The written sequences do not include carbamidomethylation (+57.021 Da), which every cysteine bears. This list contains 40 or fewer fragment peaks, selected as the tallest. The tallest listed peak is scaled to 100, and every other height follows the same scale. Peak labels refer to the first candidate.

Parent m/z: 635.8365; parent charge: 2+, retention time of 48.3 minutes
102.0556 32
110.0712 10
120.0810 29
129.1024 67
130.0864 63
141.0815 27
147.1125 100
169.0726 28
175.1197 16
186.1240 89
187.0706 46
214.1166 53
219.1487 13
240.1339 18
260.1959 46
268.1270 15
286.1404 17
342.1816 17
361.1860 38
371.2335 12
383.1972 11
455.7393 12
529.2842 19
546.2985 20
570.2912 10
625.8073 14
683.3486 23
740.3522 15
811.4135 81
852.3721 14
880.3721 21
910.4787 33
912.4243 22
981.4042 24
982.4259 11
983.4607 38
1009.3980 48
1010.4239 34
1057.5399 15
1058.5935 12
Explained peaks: 175.1197: y1 +R | 546.2985: y5 | 683.3486: y6 +H | 342.1816: y6++ | 811.4135: y8 +GA | 910.4787: y9 +V | 455.7393: y9++ | 1057.5399: y10 +F | 529.2842: y10++ | 214.1166: b2 +NV | 361.1860: b3 +F | 983.4607: b10 | 570.2912: y11-NH3++ | 186.1240: a2 | 110.0712: imm(H) | 120.0810: imm(F)
Candidates, best first:
  NVFVGAHGNSIR (firm)
Modifications: none; Chemical formula: C55H87N19O16; Monoisotopic mass: 1269.6578 Da; Precursor error: +0.5 ppm; Backbone bonds with an ion: 7 of 11; Protein: 2,3-bisphosphoglycerate-dependent phosphoglycerate mutase (gpmA, Q04JB4); Position in protein: 176-187; Neutral mass: 1269.658 Da

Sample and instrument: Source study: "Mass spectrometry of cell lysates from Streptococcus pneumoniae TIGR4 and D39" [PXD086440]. Species listed for the study: Streptococcus pneumoniae TIGR4 and Streptococcus pneumoniae D39. Sample details: strain: D39; genotype: wild type; material: cell lysate; extract: size-exclusion fractions 4-5, >10 kDa, SDS-PAGE band. Protein cleavage by trypsin. The experiment used Q Exactive HF as its mass spectrometer.